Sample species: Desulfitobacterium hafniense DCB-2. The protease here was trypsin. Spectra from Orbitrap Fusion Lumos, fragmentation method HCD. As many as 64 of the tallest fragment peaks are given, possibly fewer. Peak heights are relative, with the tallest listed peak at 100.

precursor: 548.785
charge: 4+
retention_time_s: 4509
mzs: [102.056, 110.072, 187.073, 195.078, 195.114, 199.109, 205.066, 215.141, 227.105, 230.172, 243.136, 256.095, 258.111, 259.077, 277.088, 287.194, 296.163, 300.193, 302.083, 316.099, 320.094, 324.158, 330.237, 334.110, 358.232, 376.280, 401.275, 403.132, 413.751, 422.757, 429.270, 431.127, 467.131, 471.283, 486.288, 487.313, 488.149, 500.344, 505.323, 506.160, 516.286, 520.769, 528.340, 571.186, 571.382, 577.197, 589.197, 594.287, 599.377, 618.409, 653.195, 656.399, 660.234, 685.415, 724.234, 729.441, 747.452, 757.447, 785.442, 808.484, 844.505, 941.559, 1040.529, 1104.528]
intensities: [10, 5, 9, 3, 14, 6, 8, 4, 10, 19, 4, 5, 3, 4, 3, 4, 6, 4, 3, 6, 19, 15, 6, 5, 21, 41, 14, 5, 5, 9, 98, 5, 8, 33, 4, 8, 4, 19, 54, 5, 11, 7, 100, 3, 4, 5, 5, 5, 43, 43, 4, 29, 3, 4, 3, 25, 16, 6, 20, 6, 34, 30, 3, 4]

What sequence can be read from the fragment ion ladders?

The precursor sits at m/z 548.785 with charge 4+, so the neutral mass is 2191.111 Da.

y series | from C-terminus | start H2O + H+ (19.018):
y1 376.280: +357.262 = K(+229.16)
y2 505.323: +129.043 = E
y3 618.409: +113.086 = L/I
y4 747.452: +129.043 = E
y5 844.505: +97.053 = P
y6 941.559: +97.054 = P
From the last y ion to the whole peptide (MH+): 1250.56 = an open gap

The b-ion series, read from the N-terminus, with a start of 1.007 (one proton):
b1 287.194: +286.187 = G with the terminal +229.16
b2 358.232: +71.038 = A
b3 429.270: +71.038 = A
b4 528.340: +99.070 = V
b5 599.377: +71.037 = A
b6 656.399: +57.022 = G
b7 785.442: +129.043 = E
b(n) 1104.528: +319.086 = an open gap

b 1104.528 plus y 941.559 differs from the neutral mass plus two protons by 147.04 = M(+15.99)

Together the steps give [TMT6plex]-GAAVAGE{319.086}M[Oxidation]PPELEK[TMT6plex], with each open stretch written as its mass. L = Leu or Ile.

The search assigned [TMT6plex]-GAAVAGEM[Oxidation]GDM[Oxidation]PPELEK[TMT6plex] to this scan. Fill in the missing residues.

319.086: M[Oxidation]GD, 319.084 by calculation
The peptide's calculated mass is 2191.091 Da.

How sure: confident, 99%
What each peak is: 528.340 [b4], 429.270 [b3], 505.323 [y2], 618.409 [y3], 599.377 [b5], 376.280 [y1], 844.505 [y5], 471.283 [y6++], 941.559 [y6], 656.399 [b6], 729.441 [y4-H2O], 358.232 [b2], 785.442 [b7], 230.172 [whole tag], 500.344 [a4], 320.094 [internal M[Oxidation]GD], 747.452 [y4], 324.158 [internal PPE], 401.275 [a3], 195.114 [internal PP], 227.105 [internal PE], 102.056 [immonium E], 422.757 [y5++], 187.073 [internal GE], 487.313 [y2-H2O], 467.131 [internal M[Oxidation]GDM[Oxidation]], 205.066 [internal M[Oxidation]G], 757.447 [a7], 330.237 [a2], 316.099 [internal GEM[Oxidation]-H2O], 199.109 [internal PE-CO], 334.110 [internal GEM[Oxidation]], 413.751 [y5-H2O++], 1104.528 [b10], 215.141 [internal EL-CO], 243.136 [internal EL], 259.077 [internal EM[Oxidation]-H2O], 571.382 [a5], 287.194 [b1], 277.088 [internal EM[Oxidation]], 1040.529 [b10-CH4SO], 258.111 [internal AGE]